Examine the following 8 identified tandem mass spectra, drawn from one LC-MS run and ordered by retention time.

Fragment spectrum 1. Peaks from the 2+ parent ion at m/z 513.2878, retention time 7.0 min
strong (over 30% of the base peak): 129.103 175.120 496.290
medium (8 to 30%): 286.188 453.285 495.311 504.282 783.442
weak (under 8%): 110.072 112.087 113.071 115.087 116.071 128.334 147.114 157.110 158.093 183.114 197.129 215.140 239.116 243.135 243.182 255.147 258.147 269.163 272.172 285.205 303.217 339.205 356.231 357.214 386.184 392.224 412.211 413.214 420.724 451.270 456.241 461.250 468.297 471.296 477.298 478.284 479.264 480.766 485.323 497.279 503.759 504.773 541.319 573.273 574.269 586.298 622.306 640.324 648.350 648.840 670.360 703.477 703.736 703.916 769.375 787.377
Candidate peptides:
1. EIIEKHEK, probable
Mods: none | Explained intensity: 21% | Protein: Phenylalanine--tRNA ligase beta subunit (pheT, Q6LXU2)
Fragment matches: 110.072 is Imm-H | 129.103 is y1-H2O | 147.114 is y1 | 215.140 is a2 | 243.135 is b2 | 258.147 is y2-H2O | 392.224 is y6++ | 413.214 is y3 | 504.282 is precursor-H2O++ | 504.773 is precursor-NH3++ | 541.319 is y4 | 670.360 is y5 | 783.442 is y6

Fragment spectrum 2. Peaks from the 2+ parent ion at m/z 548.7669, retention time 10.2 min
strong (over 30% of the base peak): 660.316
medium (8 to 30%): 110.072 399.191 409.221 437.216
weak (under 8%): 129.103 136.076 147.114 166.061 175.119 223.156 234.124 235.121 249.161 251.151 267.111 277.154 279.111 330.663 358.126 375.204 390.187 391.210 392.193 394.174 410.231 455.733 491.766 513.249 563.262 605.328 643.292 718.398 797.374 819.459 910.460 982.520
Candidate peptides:
1. ADIHPGMAER, confident
Mods: none | Explained intensity: 81% | Protein: Iron-sulfur cluster-binding/ATPase domain protein (DVU_2103, Q72A94)
Fragment matches: 110.072 is Imm-H | 175.119 is y1 | 223.156 is int. IH-CO | 235.121 is int. HP | 251.151 is int. IH | 330.663 is y6++ | 375.204 is y3 | 390.187 is y7-H2O++ | 399.191 is y7++ | 409.221 is a4 | 437.216 is b4 | 455.733 is y8++ | 513.249 is y9++ | 563.262 is y5 | 643.292 is y6-NH3 | 660.316 is y6 | 797.374 is y7 | 910.460 is y8

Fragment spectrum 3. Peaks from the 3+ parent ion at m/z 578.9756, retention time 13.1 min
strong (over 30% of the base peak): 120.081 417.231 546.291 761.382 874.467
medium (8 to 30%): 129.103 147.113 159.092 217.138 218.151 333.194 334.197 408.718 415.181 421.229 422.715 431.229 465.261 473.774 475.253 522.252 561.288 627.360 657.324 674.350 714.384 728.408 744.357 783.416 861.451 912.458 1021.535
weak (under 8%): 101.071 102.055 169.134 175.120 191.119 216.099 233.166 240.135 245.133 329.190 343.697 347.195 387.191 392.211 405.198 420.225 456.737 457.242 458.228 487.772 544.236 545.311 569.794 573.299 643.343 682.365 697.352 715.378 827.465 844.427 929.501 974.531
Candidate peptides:
1. KEKEQAFLSQAQEAK, confident
Mods: none | Explained intensity: 58% | Protein: Flagellar motor switch protein FliN (fliN, Q72G17)
Fragment matches: 101.071 is Imm-Q | 102.055 is Imm-E | 120.081 is Imm-F | 129.103 is y1-H2O | 147.113 is y1 | 216.099 is int. SQ | 218.151 is y2 | 240.135 is b2-H2O | 347.195 is y3 | 387.191 is int. EKE | 422.715 is b7-NH3++ | 431.229 is b7++ | 457.242 is y4-H2O | 458.228 is y4-NH3 | 475.253 is y4 | 487.772 is b8++ | 546.291 is y5 | 573.299 is precursor-NH3+++ | 643.343 is b5 | 657.324 is y6-NH3 | 674.350 is y6 | 697.352 is b6-NH3 | 714.384 is b6 | 744.357 is y7-NH3 | 761.382 is y7 | 844.427 is b7-NH3 | 861.451 is b7 | 874.467 is y8 | 974.531 is b8 | 1021.535 is y9

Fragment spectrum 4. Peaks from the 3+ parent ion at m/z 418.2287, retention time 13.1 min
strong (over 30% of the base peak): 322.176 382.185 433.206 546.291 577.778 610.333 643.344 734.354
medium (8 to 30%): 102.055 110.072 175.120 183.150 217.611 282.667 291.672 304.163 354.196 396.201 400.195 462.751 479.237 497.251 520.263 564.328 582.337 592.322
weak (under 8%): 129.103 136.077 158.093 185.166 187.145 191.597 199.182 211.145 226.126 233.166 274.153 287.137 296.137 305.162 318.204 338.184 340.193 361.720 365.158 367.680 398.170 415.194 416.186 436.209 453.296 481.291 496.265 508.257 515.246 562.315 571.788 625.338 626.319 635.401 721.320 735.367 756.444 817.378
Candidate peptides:
1. ENRPIPIEER, confident
Mods: none | Explained intensity: 65% | Protein: Peptidase, M16 family (DVU_0941, Q72DI8)
Fragment matches: 102.055 is a1 | 158.093 is y1-NH3 | 175.120 is y1 | 183.150 is int. PI-CO | 191.597 is b3-H2O++ | 211.145 is int. PI | 287.137 is y2-NH3 | 304.163 is y2 | 322.176 is y5++ | 354.196 is b6++ | 382.185 is b3-H2O | 400.195 is b3 | 415.194 is y3-H2O | 433.206 is y3 | 479.237 is b4-H2O | 481.291 is int. NRPI | 497.251 is b4 | 546.291 is y4 | 562.315 is y9++ | 582.337 is a5 | 592.322 is b5-H2O | 610.333 is b5 | 625.338 is y5-H2O | 626.319 is y5-NH3 | 643.344 is y5

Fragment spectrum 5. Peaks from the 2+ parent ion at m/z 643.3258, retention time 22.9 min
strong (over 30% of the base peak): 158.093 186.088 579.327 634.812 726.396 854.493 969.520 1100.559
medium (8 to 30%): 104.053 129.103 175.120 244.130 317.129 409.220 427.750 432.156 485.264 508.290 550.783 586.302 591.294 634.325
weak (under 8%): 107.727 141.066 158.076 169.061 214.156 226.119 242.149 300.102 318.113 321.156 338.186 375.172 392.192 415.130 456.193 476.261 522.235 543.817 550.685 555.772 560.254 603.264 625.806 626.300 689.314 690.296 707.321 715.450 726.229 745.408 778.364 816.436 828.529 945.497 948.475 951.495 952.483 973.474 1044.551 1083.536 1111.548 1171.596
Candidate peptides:
1. NAMDKFAVAYR, confident
Mods: none | Explained intensity: 84% | Protein: Iron-sulfur cluster-binding protein (DVU_3033, Q726S3)
Fragment matches: 104.053 is Imm-M | 158.093 is a2 | 169.061 is b2-NH3 | 175.120 is y1 | 186.088 is b2 | 242.149 is int. AVA | 244.130 is int. DK | 300.102 is b3-NH3 | 317.129 is b3 | 318.113 is int. AMD | 321.156 is y2-NH3 | 338.186 is y2 | 375.172 is int. MDK | 392.192 is y3-NH3 | 409.220 is y3 | 415.130 is b4-NH3 | 427.750 is y7++ | 432.156 is b4 | 476.261 is y8-H2O++ | 485.264 is y8++ | 508.290 is y4 | 550.783 is y9++ | 560.254 is b5 | 579.327 is y5 | 586.302 is y10++ | 634.325 is precursor-H2O++ | 634.812 is precursor-NH3++ | 689.314 is b6-H2O | 690.296 is b6-NH3 | 707.321 is b6 | 726.396 is y6 | 778.364 is b7 | 854.493 is y7 | 969.520 is y8 | 1083.536 is y9-NH3 | 1100.559 is y9 | 1171.596 is y10

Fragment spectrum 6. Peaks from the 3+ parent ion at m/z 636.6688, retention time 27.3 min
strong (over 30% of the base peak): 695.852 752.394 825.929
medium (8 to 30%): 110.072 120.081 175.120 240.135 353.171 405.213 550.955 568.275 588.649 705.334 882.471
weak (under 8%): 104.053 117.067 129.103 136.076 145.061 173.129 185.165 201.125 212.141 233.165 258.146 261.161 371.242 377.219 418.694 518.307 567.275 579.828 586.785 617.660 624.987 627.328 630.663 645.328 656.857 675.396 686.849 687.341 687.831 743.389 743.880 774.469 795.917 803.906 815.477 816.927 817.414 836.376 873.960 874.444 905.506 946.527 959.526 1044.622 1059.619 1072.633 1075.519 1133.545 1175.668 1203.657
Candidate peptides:
1. GSLFLTRPSLMHYTER, confident
Mods: none | Explained intensity: 89% | Protein: Quinone oxidoreductase (qor, Q727V0)
Fragment matches: 104.053 is Imm-M | 110.072 is Imm-H | 117.067 is a2 | 120.081 is Imm-F | 136.076 is Imm-Y | 145.061 is b2 | 173.129 is int. SL-CO | 175.120 is y1 | 201.125 is int. SL | 233.165 is int. LF-CO | 240.135 is b3-H2O | 258.146 is b3 | 261.161 is int. LF | 353.171 is y5++ | 371.242 is int. LTR | 377.219 is a4 | 405.213 is b4 | 418.694 is y6++ | 550.955 is y13+++ | 567.275 is y9++ | 568.275 is y4 | 588.649 is y14+++ | 617.660 is y15+++ | 630.663 is precursor-H2O+++ | 645.328 is y10++ | 686.849 is y11-H2O++ | 687.341 is y11-NH3++ | 695.852 is y11++ | 705.334 is y5 | 743.389 is b13-H2O++ | 743.880 is b13-NH3++ | 752.394 is b13++ | 816.927 is y13-H2O++ | 817.414 is y13-NH3++ | 825.929 is y13++ | 836.376 is y6 | 873.960 is y14-NH3++ | 882.471 is y14++ | 959.526 is b9 | 1133.545 is y9 | 1175.668 is a11 | 1203.657 is b11

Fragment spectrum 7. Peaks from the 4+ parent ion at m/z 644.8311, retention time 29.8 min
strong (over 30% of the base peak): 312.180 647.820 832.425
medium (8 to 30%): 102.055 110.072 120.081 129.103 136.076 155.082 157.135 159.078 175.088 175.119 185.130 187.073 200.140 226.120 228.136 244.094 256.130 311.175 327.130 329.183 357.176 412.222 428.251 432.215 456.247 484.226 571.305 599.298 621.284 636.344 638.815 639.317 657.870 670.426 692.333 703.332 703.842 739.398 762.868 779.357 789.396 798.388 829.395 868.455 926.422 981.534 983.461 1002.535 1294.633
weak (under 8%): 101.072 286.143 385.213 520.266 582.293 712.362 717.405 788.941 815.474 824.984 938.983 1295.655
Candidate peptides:
1. ADGLVVQGGALATEPGTLFSAHGDHR, confident
Mods: none | Explained intensity: 69% | Protein: 3-phosphoshikimate 1-carboxyvinyltransferase (aroA, Q72EV5)
Fragment matches: 101.072 is Imm-Q | 102.055 is Imm-E | 110.072 is Imm-H | 120.081 is Imm-F | 155.082 is int. PG | 157.135 is int. AL-CO | 159.078 is a2 | 175.119 is y1 | 185.130 is int. AL | 187.073 is b2 | 200.140 is int. VQ-CO | 228.136 is int. VQ | 244.094 is b3 | 256.130 is int. PGT | 286.143 is int. DGL | 312.180 is y2 | 329.183 is a4 | 357.176 is b4 | 385.213 is int. DGLV | 428.251 is a5 | 432.215 is y12+++ | 456.247 is b5 | 484.226 is y4 | 520.266 is y9++ | 599.298 is y11++ | 621.284 is y5 | 638.815 is y12-H2O++ | 639.317 is y12-NH3++ | 647.820 is y12++ | 692.333 is y6 | 703.332 is y13-H2O++ | 762.868 is y14++ | 779.357 is y7 | 798.388 is y15++ | 868.455 is b10 | 926.422 is y8 | 981.534 is b11 | 1294.633 is y12

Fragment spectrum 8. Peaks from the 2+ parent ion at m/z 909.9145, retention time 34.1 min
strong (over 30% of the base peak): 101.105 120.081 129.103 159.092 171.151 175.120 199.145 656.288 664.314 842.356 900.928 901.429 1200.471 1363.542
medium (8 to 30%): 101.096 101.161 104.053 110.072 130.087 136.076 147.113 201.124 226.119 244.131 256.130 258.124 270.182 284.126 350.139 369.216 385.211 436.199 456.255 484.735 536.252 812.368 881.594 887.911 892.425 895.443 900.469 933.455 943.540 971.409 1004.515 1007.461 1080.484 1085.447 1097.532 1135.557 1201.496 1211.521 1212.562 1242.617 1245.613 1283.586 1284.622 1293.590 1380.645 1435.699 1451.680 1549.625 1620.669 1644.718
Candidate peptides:
1. AASFDVMERFETMER, probable
Mods: none | Explained intensity: 30% | Protein: Phage shock protein A (pspA, Q726W8)
Fragment matches: 104.053 is Imm-M | 120.081 is Imm-F | 175.120 is y1 | 350.139 is int. SFD | 484.735 is y7++ | 536.252 is y4 | 664.314 is y10++ | 812.368 is y6 | 900.928 is precursor-H2O++ | 901.429 is precursor-H2O++ 13C | 1007.461 is b9 | 1080.484 is y8-NH3 | 1211.521 is y9-NH3 | 1283.586 is b11 | 1644.718 is b14

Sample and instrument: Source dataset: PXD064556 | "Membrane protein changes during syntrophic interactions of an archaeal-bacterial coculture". The study's record names Nitratidesulfovibrio vulgaris str. Hildenborough and Methanococcus maripaludis S2. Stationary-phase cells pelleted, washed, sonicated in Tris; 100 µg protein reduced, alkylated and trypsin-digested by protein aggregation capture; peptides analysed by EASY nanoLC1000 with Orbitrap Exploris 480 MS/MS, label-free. The enzyme used for digestion was trypsin. Peptides were fragmented with HCD and the spectra were recorded on Orbitrap Exploris 480.